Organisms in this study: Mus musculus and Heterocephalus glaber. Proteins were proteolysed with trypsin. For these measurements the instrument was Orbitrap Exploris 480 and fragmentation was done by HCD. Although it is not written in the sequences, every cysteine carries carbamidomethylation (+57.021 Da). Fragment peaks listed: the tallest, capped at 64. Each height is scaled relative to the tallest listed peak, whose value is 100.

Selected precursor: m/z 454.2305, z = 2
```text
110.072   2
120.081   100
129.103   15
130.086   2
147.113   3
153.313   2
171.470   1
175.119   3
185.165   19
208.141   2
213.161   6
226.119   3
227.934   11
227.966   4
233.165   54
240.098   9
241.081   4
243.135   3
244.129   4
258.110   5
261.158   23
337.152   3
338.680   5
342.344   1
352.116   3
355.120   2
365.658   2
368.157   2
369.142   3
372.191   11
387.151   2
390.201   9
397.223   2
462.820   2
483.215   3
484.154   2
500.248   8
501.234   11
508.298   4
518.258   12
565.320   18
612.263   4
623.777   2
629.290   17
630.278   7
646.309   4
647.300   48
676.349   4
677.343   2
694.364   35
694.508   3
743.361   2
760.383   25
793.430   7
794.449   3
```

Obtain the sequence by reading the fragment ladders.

A neutral mass of 906.446 Da follows from the precursor at m/z 454.2305 with charge 2+.

y-ion ladder, read starting at the C-terminus, from H2O plus a proton (19.018):
y1 147.113: +128.095 = K
y 647.300: +500.187 = an unassigned stretch
y 760.383: +113.083 = L/I
Mass difference, last y ion to MH+: 147.07 = F

The b series goes from the N-terminus, and its starting value is a proton (1.007):
b2 261.158: +260.151 = perhaps F + L/I (order unknown)
b3 390.201: +129.043 = E
b4 518.258: +128.057 = Q
b5 646.309: +128.051 = Q
From the last b ion to the whole peptide (MH+ - H2O): 243.13 = perhaps D + K, or R + S (order unknown)

Across the two ladders, b 646.309 to the complement of y 147.113: 115.04 = D

The peptide comes out as FLEQQDK, calculated mass 906.445 Da. The steps do not tell L from I, so the letters chosen there are not shown by the ladders.

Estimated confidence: 99%
Fragment assignments:
147.11: y(1)
647.30: y(5)
760.38: y(6)
261.16: b(2)
390.20: b(3)
518.26: b(4)
646.31: b(5)
129.10: y(1)-H2O
130.09: y(1)-NH3
244.13: y(2)-H2O
630.28: y(5)-NH3
743.36: y(6)-NH3
372.19: b(3)-H2O
500.25: b(4)-H2O
501.23: b(4)-NH3
629.29: b(5)-NH3
233.17: a(2)
243.14: int. LE
120.08: imm. F